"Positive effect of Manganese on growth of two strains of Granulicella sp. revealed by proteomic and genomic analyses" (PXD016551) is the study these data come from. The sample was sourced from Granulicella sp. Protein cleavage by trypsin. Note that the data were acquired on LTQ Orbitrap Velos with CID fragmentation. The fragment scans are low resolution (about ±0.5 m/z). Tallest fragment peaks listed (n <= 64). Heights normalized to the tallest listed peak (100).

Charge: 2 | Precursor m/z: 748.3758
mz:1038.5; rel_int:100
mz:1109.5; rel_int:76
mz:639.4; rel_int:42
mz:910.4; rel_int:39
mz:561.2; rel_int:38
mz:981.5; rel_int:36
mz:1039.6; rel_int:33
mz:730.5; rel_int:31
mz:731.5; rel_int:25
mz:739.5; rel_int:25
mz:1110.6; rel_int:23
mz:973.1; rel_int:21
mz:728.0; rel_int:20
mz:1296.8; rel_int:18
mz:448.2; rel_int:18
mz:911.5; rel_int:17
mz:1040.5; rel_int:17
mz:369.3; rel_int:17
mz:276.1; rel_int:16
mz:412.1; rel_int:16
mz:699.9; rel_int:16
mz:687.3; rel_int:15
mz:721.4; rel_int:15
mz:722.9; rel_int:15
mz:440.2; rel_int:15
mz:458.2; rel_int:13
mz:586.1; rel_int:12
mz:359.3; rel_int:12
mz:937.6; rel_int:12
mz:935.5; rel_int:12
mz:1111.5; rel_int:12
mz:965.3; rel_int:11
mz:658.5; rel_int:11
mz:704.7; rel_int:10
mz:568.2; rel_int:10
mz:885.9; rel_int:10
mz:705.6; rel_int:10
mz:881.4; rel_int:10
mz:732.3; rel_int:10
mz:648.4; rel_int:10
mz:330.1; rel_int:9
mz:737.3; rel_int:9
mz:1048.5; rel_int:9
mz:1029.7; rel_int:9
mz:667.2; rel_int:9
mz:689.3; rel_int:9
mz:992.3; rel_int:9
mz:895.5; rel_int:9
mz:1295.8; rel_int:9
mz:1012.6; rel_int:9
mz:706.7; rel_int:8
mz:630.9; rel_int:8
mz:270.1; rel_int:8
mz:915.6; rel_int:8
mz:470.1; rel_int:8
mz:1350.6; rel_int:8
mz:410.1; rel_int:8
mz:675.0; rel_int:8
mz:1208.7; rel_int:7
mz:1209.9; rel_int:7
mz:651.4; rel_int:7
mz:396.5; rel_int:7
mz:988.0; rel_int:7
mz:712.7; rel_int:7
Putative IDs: {"VTSVAGAYWLGDEK": "confident"}
Formula: C68H102N16O22; Precursor error: +1.1 ppm; Share of listed intensity explained: 55%; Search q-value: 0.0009; Observed mass: 1494.737 Da; Residues the ladder does not order: V1-T2, Y8-W9, G11-D12, E13-K14
Assigned peaks:
270.1 → b3-18
276.1 → y2
359.3 → a4
369.3 → b4-18
440.2 → b5-18
448.2 → y4
458.2 → b5
561.2 → y5
639.4 → y12-18(2+)
648.4 → y12(2+)
721.4 → a8
739.5 → prec-18(2+)
910.4 → y7
911.5 → y7 isotope
935.5 → b9
981.5 → y8
1038.5 → y9
1039.6 → y9 isotope
1048.5 → b10
1109.5 → y10
1110.6 → y10 isotope
1208.7 → y11
1295.8 → y12